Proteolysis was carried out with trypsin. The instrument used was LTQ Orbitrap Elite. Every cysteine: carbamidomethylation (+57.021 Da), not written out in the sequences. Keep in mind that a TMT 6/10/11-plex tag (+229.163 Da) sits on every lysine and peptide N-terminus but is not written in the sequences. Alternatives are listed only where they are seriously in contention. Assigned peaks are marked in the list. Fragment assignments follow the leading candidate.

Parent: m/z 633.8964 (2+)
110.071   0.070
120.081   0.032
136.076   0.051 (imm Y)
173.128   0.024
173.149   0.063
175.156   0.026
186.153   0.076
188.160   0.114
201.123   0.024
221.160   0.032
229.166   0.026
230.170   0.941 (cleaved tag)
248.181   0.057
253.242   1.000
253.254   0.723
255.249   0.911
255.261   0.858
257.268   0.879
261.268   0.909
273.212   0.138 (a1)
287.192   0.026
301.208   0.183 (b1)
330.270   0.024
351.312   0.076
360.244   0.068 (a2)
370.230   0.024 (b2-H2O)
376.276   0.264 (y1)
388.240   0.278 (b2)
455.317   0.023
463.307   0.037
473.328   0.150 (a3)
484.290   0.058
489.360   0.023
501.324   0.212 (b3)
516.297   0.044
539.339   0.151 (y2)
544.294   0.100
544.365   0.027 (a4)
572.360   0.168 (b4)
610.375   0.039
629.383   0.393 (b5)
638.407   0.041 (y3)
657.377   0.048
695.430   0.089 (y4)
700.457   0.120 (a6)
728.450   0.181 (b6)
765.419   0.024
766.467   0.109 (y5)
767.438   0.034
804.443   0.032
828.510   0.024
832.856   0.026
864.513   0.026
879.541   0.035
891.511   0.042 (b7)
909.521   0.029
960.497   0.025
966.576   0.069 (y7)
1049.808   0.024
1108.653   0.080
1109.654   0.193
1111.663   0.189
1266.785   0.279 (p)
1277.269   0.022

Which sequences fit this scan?
1. ASLAGVYK	99%

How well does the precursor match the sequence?
Expected m/z 633.8947; deviation +2.6 ppm.